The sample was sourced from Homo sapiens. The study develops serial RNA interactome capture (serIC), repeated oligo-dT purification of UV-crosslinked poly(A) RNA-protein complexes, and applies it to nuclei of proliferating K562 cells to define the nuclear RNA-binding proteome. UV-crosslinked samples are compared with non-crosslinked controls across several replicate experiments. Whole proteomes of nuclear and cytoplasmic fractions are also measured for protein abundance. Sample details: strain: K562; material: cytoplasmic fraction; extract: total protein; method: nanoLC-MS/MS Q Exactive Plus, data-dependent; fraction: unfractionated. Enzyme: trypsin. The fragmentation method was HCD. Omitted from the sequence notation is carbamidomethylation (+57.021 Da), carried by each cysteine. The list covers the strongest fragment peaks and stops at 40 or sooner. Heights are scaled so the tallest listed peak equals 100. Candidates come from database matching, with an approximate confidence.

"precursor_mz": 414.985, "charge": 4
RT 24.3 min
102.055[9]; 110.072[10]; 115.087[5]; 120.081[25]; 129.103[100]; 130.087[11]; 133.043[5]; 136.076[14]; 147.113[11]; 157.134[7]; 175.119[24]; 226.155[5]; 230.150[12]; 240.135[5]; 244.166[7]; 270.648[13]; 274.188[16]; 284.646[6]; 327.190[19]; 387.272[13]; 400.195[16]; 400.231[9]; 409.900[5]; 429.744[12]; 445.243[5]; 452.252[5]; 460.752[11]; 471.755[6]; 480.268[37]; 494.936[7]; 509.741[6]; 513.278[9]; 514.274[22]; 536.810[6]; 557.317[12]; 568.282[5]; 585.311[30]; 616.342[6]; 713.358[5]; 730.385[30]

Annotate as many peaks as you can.
175.119 -> y1 +R; 274.188 -> y2 +V; 387.272 -> y3 +L; 616.342 -> y5 +ND; 730.385 -> y6 +N; 429.744 -> y7++ +K; 480.268 -> y8++ +T; 536.810 -> y9++ +I; 400.231 -> b4; 514.274 -> b5 +N; 585.311 -> b6 +A; 494.936 -> b14+++; 713.358 -> y6-NH3; 471.755 -> y8-NH3++; 568.282 -> b6-NH3; 284.646 -> b6-NH3++; 557.317 -> a6; 230.150 -> int. TK

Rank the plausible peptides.
TRAANAITKNNDLVR (prob. 99%)

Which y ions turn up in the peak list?
y1, y2, y3, y5, y6, y7, y8 and y9.

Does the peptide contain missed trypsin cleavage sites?
2 skipped, after R2 and K9.

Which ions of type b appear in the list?
b4, b5, b6 and b14.